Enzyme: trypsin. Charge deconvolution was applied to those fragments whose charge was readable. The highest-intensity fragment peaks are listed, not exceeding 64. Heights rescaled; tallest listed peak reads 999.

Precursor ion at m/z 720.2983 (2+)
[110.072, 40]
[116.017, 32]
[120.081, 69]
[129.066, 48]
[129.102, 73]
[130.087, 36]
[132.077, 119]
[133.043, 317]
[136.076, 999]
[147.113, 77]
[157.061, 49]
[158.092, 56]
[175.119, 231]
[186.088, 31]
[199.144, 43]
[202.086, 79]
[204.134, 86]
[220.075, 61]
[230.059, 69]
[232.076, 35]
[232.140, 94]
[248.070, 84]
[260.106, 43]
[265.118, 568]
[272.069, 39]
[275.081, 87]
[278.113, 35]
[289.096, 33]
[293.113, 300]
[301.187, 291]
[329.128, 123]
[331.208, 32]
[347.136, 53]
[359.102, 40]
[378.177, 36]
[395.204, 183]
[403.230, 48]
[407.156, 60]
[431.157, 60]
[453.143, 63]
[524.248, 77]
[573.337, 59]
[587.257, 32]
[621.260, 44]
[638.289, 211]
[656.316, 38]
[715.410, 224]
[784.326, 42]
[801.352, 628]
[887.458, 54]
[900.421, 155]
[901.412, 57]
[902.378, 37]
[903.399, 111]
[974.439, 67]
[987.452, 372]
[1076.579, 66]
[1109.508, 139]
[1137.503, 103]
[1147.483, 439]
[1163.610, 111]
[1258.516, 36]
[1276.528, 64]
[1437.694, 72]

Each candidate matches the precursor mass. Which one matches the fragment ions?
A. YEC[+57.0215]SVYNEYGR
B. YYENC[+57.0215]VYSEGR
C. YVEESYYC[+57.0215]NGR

Choose A, YEC[+57.0215]SVYNEYGR. Matches among the b and y ions: 12 for A, 3 for B and 3 for C.

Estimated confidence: near certain, 99%
Labelled peaks: 175.119 is y1 +R, 232.140 is y2 +G, 395.204 is y3 +Y, 524.248 is y4 +E, 638.289 is y5 +N, 801.352 is y6 +Y, 900.421 is y7 +V, 987.452 is y8 +S, 1147.483 is y9 +C[+57.0215], 1276.528 is y10 +E, 293.113 is b2 +YE, 453.143 is b3 +C[+57.0215], 158.092 is y1-NH3, 378.177 is y3-NH3, 621.260 is y5-NH3, 784.326 is y6-NH3, 1258.516 is y10-H2O, 265.118 is a2, 220.075 is int C[+57.0215]S-CO, 230.059 is int C[+57.0215]S-H2O, 248.070 is int C[+57.0215]S, 278.113 is int YN, 329.128 is int C[+57.0215]SV-H2O, 347.136 is int C[+57.0215]SV, 407.156 is int YNE, 133.043 is immonium C(cam), 136.076 is immonium Y